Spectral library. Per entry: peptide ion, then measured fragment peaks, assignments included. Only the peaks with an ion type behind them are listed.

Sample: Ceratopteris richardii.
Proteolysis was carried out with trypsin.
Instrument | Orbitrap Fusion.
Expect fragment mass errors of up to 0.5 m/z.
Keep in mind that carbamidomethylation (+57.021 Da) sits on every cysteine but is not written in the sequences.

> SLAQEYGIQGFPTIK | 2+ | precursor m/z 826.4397
```text
[458.1,92] (y4)
[662.2,83] (y6)
[663.2,28] (y6 isotope)
[690.9,45] (y12(2+))
[726.3,63] (y13(2+))
[790.2,98] (y7)
[862.2,27] (b8)
[903.4,21] (y8)
[960.4,60] (y9)
[961.3,39] (y9 isotope)
[990.2,34] (b9)
[1123.4,73] (y10)
[1124.4,40] (y10 isotope)
[1176.4,34] (b11-H2O)
[1177.3,29] (b11-H2O isotope)
[1194.3,100] (b11)
[1195.3,80] (b11 isotope)
[1252.4,29] (y11)
```
Posterior probability: 0.99

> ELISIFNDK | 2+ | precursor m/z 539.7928
```text
[338.1,18] (b3-H2O)
[376.2,12] (y3)
[418.8,11] (y7(2+))
[523.2,100] (y4)
[524.4,23] (y4 isotope)
[530.6,56] (precursor-H2O(2+))
[636.3,18] (y5)
[723.3,60] (y6)
[724.3,22] (y6 isotope)
[836.5,20] (y7)
```
Posterior probability: 0.99

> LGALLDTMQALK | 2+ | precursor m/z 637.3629
```text
[242.1,12] (b3)
[355.2,29] (b4)
[440.3,16] (a5)
[459.3,10] (y4)
[468.4,28] (b5)
[583.4,13] (b6)
[590.4,11] (y5)
[628.4,43] (precursor-H2O(2+))
[691.4,23] (y6)
[788.4,7] (y7-H2O)
[806.4,100] (y7)
[807.4,34] (y7 isotope)
[815.3,8] (b8)
[919.5,78] (y8)
[920.4,36] (y8 isotope)
[943.5,9] (b9)
[1032.6,17] (y9)
[1103.6,6] (y10)
[1127.7,24] (b11)
[1128.7,9] (b11 isotope)
```
Posterior probability: 0.99

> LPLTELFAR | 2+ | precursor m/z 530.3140
```text
[211.2,7] (b2)
[229.1,15] (y2-NH3)
[473.7,35] (y8(2+))
[521.3,100] (precursor-H2O(2+))
[635.3,13] (y5)
[736.4,18] (y6)
```
Posterior probability: 0.98

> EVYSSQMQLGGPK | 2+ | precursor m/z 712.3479
```text
[301.0,10] (y3)
[358.1,24] (y4)
[461.0,16] (b4-H2O)
[471.2,42] (y5)
[516.7,14] (y10(2+))
[598.3,100] (y11(2+))
[599.1,40] (y6)
[600.2,12] (y6 isotope)
[676.1,30] (b6-H2O)
[693.9,40] (b6)
[703.2,60] (precursor-H2O(2+))
[730.2,37] (y7)
[731.2,13] (y7 isotope)
[807.1,16] (b7-H2O)
[858.1,27] (y8)
[859.2,15] (y8 isotope)
[945.3,39] (y9)
[946.3,15] (y9 isotope)
[953.1,10] (b8)
[1032.2,32] (y10)
[1033.2,26] (y10 isotope)
[1066.2,13] (b9)
[1123.2,13] (b10)
[1195.2,19] (y11)
```
Posterior probability: 0.99